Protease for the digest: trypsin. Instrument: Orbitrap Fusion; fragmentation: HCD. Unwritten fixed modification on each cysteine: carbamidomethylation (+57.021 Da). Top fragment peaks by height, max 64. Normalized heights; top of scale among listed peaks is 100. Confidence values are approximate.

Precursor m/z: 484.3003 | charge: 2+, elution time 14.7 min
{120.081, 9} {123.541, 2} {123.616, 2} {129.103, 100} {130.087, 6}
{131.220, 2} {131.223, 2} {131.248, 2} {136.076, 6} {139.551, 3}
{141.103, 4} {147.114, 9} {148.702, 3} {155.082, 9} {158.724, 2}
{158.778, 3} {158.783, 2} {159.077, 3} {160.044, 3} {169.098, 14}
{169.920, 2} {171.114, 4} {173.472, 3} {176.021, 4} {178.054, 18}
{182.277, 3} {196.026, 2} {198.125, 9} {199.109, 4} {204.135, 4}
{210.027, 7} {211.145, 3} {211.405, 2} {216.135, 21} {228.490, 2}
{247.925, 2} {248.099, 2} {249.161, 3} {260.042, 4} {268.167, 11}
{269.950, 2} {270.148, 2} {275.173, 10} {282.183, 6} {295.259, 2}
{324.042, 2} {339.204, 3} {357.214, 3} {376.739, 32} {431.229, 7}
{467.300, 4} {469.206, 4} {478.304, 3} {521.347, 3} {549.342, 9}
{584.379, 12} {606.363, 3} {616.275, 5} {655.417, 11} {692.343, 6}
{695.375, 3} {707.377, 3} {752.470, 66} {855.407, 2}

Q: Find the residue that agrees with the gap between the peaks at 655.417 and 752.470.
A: The separation is 97.053, consistent with proline (P) at residue mass 97.053.

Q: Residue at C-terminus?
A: K, lysine.

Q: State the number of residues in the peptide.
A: It has 10 residues.

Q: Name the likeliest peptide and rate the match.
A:
* SKPAVPLAGK	0.99

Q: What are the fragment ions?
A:
  129.10 y1-H2O
  130.09 y1-NH3
  147.11 y1
  198.13 b2-H2O
  199.11 b2-NH3
  204.14 y2
  216.14 b2
  268.17 PAV internal
  275.17 y3
  282.18 PLA internal
  339.20 PLAG internal
  376.74 y8++
  478.30 PAVPL internal
  549.34 PAVPLA internal
  584.38 y6
  655.42 y7
  752.47 y8

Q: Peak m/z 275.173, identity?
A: mz=275.173; ion=y3; description=the last 3 residues (AGK), charge 1+

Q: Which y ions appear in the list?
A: y1, y2, y3, y6, y7 and y8.